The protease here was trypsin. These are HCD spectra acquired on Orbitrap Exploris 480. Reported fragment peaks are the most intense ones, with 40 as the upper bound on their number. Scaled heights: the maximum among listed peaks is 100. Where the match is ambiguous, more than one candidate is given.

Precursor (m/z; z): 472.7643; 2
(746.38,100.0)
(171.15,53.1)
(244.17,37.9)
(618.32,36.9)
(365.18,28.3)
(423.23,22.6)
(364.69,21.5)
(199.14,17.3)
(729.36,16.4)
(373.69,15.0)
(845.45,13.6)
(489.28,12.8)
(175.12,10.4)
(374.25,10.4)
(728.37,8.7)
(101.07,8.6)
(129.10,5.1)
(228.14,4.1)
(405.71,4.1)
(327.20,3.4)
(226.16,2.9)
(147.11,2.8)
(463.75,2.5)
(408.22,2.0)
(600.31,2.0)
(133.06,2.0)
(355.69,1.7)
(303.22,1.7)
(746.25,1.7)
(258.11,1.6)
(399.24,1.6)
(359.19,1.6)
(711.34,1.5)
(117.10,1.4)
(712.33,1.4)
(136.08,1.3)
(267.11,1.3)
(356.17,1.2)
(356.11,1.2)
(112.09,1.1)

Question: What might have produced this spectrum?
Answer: VVQEDAKR
Posterior probability: 0.99

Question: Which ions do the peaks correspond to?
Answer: [(101.07, "imm(Q)"), (112.09, "imm(R-17)"), (171.15, "a2"), (175.12, "y1"), (199.14, "b2"), (228.14, "internal-VQ"), (258.11, "internal-QE"), (303.22, "y2"), (327.20, "b3"), (364.69, "y6-18^2"), (365.18, "y6-17^2"), (373.69, "y6^2"), (374.25, "y3"), (423.23, "y7^2"), (489.28, "y4"), (600.31, "y5-18"), (618.32, "y5"), (728.37, "y6-18"), (729.36, "y6-17"), (746.38, "y6"), (845.45, "y7")]

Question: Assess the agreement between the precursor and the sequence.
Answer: We calculate m/z 472.7616, so the error is +5.7 ppm.

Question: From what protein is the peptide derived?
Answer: Probable periplasmic serine endoprotease DegP-like (DVU_1468, Q72C16, Nitratidesulfovibrio vulgaris), residues 450 to 457.